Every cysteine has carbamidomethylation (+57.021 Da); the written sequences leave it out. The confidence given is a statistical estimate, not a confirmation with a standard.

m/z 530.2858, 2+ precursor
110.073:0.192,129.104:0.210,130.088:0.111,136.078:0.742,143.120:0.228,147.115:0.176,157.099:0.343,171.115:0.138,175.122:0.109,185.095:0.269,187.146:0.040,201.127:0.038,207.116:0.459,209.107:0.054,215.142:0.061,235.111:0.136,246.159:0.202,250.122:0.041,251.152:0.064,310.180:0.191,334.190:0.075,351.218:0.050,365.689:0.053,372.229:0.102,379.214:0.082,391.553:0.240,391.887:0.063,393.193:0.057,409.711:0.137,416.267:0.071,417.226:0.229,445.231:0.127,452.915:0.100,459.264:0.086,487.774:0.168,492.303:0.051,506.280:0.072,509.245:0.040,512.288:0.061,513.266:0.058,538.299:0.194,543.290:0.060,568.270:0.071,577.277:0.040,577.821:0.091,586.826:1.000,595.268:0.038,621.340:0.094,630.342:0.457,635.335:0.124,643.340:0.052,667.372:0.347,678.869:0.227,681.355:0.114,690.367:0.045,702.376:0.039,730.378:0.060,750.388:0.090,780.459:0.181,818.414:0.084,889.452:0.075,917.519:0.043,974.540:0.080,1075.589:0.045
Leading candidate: GLAHIEEYK [0.99]
Mass error: +16.4 ppm; Cleavages seen: 7 of 8; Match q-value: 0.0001; Source protein: KDGP aldolase family protein (RAK27_10195, A0AAW9K5T9); Location: 166-174
Labelled peaks:
147.115 y1
310.180 y2
568.270 y4
681.355 y5
818.414 y6
409.711 y6++
889.452 y7
445.231 y7++
171.115 b2
379.214 b4
492.303 b5
621.340 b6
750.388 b7
129.104 y1-H2O
130.088 y1-NH3
143.120 a2
351.218 a4
509.245 int. HIEE
110.073 imm(H)
136.078 imm(Y)
Probably mixed in: YAPSPTGHLHIGNAR/3 at m/z 530.95, with y1 175.122, b2 235.111, y2 246.159, y4 417.226, y6 667.372, y7 780.459, y8 917.519, y9 974.540, y10 1075.589

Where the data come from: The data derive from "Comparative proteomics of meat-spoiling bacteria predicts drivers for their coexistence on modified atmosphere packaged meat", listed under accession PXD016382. Digestion of the proteins employed trypsin. Mass spectrometer: Q Exactive HF-X. Fragmentation method: HCD.